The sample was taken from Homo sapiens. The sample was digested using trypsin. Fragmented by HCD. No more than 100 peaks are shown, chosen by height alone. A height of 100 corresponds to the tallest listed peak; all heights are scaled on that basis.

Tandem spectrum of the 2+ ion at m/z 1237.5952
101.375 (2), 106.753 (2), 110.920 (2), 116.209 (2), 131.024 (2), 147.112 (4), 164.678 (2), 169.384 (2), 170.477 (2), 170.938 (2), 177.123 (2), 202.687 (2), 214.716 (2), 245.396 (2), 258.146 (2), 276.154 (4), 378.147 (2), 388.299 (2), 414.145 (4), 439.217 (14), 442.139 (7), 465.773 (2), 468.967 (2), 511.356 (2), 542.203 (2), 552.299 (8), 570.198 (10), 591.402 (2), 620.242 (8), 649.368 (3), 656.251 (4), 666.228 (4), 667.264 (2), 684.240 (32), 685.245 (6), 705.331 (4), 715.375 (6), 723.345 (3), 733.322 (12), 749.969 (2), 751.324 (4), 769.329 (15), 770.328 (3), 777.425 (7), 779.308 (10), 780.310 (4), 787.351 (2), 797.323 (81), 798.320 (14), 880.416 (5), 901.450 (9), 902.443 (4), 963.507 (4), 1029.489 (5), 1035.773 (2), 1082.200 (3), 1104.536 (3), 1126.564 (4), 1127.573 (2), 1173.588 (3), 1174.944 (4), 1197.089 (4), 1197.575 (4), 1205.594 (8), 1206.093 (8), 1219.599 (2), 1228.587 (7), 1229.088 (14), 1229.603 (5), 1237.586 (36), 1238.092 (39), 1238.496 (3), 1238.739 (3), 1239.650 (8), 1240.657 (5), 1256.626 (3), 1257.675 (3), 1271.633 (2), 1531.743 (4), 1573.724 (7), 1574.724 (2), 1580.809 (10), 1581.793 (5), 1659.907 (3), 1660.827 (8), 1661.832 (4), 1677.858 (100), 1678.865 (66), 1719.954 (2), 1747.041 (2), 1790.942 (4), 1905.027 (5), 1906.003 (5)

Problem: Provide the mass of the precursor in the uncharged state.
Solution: It comes to 2473.176 Da, via (m/z − 1.00728) × 2.

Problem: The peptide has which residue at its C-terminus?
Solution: Lysine, written K.

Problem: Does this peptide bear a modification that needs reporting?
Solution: Yes. Mods: acetylation on the N-terminus and oxidation on M1.

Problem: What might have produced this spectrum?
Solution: (+42.01)-M(+15.99)DHQNIPPLNNLQWYIYEK (99%)

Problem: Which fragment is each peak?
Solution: 147.112 y1 | 276.154 y2 | 439.217 y3 | 552.299 y4 | 715.375 y5 | 901.450 y6 | 1029.489 y7 | 1256.626 y9 | 1580.809 y12 | 1677.858 y13 | 1790.942 y14 | 442.139 b3 | 570.198 b4 | 684.240 b5 | 797.323 b6 | 723.345 b12^2 | 1573.724 b13 | 880.416 b14^2 | 258.146 y2-H2O | 1660.827 y13-NH3 | 620.242 b5-CH4SO | 666.228 b5-H2O | 733.322 b6-CH4SO | 779.308 b6-H2O | 414.145 a3 | 542.203 a4 | 769.329 a6 | 1205.594 p-CH4SO^2 | 1228.587 p-H2O^2 | 1229.088 p-NH3^2 | 1237.586 p^2 | 649.368 internal PPLNNL | 685.245 b5 isotope | 770.328 a6 isotope | 780.310 b6-H2O isotope | 798.320 b6 isotope | 1206.093 p-CH4SO^2 isotope | 1238.092 p^2 isotope | 1574.724 b13 isotope | 1661.832 y13-NH3 isotope | 1678.865 y13 isotope

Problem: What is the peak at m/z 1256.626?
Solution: m/z 1256.626 is assigned as y9, that is, the last 9 residues (NLQWYIYEK), charge 1+.